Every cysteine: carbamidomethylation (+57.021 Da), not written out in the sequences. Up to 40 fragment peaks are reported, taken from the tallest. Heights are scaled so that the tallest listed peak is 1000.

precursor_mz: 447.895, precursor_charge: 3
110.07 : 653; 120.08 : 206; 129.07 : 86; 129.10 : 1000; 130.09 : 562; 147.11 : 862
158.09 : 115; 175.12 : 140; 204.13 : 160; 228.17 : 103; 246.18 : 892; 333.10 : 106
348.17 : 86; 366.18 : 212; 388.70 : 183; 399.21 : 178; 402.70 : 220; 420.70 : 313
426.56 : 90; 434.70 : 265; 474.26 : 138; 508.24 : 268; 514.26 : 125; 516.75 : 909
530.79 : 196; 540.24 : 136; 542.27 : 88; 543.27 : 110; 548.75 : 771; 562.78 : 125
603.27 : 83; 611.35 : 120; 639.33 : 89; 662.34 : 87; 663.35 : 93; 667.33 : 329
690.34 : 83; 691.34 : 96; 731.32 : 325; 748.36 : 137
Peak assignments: 129.10 (y1-H2O); 246.18 (y2); 147.11 (y1); 548.75 (b9++); 110.07 (imm. H); 130.09 (y1-NH3); 667.33 (b6-CH4SO); 731.32 (b6); 434.70 (b7++); 366.18 (int. HLD); 399.21 (b3); 540.24 (b9-NH3++); 611.35 (y5); 228.17 (y2-H2O); 426.56 (precursor-CH4SO+++); 603.27 (b5)
Best hit: RQNM(+15.99)GQHLDVK
Match confidence: very strong
Next best: n/a
Modifications: oxidation on M4
Elemental formula: C54H92N20O18S
Matched intensity: 61%
Backbone bonds with an ion: 6 of 10
Source protein: Plasma membrane calcium-transporting ATPase 4 (ATP2B4, P23634)
Measured neutral mass: 1340.663 Da

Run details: Derived from Homo sapiens. The proteins underwent trypsin digestion. Tandem mass spectra were obtained on Q Exactive by means of HCD fragmentation.